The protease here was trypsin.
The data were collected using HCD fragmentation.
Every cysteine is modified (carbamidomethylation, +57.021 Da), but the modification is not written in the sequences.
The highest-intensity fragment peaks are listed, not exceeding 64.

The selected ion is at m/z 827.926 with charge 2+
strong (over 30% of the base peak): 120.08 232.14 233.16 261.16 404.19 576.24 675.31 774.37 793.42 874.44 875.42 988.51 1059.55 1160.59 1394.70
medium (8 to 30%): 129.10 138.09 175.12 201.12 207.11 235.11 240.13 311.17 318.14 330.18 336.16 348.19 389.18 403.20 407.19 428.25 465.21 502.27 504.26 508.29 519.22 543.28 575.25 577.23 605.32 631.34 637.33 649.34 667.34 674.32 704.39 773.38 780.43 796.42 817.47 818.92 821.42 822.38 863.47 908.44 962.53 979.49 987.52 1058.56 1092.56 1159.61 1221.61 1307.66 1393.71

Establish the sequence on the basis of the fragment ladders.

Given a precursor m/z of 827.926 and a charge of 2+, the neutral mass equals 1653.837 Da.

y series, read from the C-terminus, beginning at water plus a proton (19.018):
y1 175.12: +156.10 = R
y2 232.14: +57.02 = G
y4 404.19: +172.05 = possibly D + G
y5 519.22: +115.03 = D
y6 576.24: +57.02 = G
y7 675.31: +99.07 = V
y8 774.37: +99.06 = V
y9 875.42: +101.05 = T
y10 988.51: +113.09 = L/I
y11 1059.55: +71.04 = A
y12 1160.59: +101.04 = T
y13 1307.66: +147.07 = F
y14 1394.70: +87.04 = S
Going from the last y ion to the whole peptide (MH+): 260.14 = possibly F + L/I

With a proton (1.007) as the starting point, the b ladder from the N-terminus reads:
b2 261.16: +260.15 = possibly F + L/I
b3 348.19: +87.03 = S
b? 667.34: +319.15 = possibly R + Y
b? 780.43: +113.09 = L/I

That gives [260.15]SFTALTVVGD[172.05]GR; these steps do not settle the rest. L is written for L/I.

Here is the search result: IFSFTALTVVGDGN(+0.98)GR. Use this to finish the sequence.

- IF: calculated 260.152, observed 260.15
- GN(+0.98): calculated 172.048, observed 172.05
Whole peptide: calculated 1653.836 Da, measured 1653.837.

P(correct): 0.98
Peak assignments: F immonium at 120.08; y1 at 175.12; int TV at 201.12; int FS-CO at 207.11; y2 at 232.14; a2 at 233.16; int FS at 235.11; b2 at 261.16; int SFT-H2O at 318.14; b3-H2O at 330.18; int SFT at 336.16; b3 at 348.19; y4 at 404.19; int SFTA at 407.19; y5 at 519.22; y6 at 576.24; b6-H2O at 649.34; b6 at 667.34; y7 at 675.31; y8 at 774.37; b7 at 780.43; p-H2O^2 at 818.92; b8-H2O at 863.47; y9 at 875.42; b9-H2O at 962.53; y10 at 988.51; y11 at 1059.55; y12 at 1160.59; y13 at 1307.66; y14 at 1394.70